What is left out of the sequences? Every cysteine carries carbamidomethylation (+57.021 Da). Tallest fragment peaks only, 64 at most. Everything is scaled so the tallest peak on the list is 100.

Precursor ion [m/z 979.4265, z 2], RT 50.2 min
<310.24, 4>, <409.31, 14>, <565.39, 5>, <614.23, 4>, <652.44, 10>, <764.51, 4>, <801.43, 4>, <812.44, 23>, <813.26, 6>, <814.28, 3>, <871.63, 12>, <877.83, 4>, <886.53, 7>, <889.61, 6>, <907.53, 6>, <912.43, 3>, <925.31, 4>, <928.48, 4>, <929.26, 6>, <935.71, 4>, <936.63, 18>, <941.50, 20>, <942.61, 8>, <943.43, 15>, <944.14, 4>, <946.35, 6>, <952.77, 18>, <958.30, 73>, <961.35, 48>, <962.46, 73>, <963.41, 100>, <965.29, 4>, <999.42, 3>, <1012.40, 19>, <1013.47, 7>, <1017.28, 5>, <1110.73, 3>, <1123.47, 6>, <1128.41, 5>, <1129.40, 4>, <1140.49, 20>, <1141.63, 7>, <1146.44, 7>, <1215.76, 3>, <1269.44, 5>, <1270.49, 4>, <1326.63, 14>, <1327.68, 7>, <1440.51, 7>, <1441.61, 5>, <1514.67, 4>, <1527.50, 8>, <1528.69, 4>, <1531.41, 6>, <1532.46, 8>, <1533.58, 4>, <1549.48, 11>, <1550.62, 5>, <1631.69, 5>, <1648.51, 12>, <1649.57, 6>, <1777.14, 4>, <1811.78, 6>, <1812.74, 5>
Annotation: 310.24: y2 | 409.31: y3 | 565.39: y5 | 652.44: y6 | 812.44: y7 | 941.50: y8 | 1012.40: y9 | 1140.49: y10 | 1269.44: y11 | 1326.63: y12 | 1440.51: y13 | 1527.50: y14 | 764.51: y14 2+ | 886.53: y16 2+ | 946.35: b9 | 1017.28: b10 | 1146.44: b11 | 1549.48: b15 | 1648.51: b16 | 1811.78: b17 | 1123.47: y10-NH3 | 614.23: b6-H2O | 801.43: b8-NH3 | 928.48: b9-H2O | 929.26: b9-NH3 | 999.42: b10-H2O | 1128.41: b11-H2O | 1532.46: b15-NH3 | 1631.69: b16-NH3 | 813.26: y7 isotope | 942.61: y8 isotope | 1013.47: y9 isotope | 1141.63: y10 isotope | 1270.49: y11 isotope | 1327.68: y12 isotope | 1441.61: y13 isotope | 1528.69: y14 isotope | 1533.58: b15-NH3 isotope | 1550.62: b15 isotope | 1649.57: b16 isotope | 1812.74: b17 isotope
Leading candidate: VSEDSNGEQAECSGVVYK
Match probability: 99%
Modifications: only the fixed ones
Precursor mass error: +0.7 ppm
Cleavages seen: 14 of 17
Organism: Saccharomyces cerevisiae
Neutral mass: 1956.838 Da
Order taken from the database: V1-S2, E3-D4, G14-V15

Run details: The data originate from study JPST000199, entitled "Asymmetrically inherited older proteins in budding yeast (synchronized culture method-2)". Source organism: Saccharomyces cerevisiae. Sample conditions: run type: fraction series; material: daughter cells; time: one synchronized cell cycle from virgin G1 cells; fraction: 2. The proteins were cleaved with trypsin. Acquisition instrument: LTQ Orbitrap. Expect fragment mass errors of up to 0.5 m/z.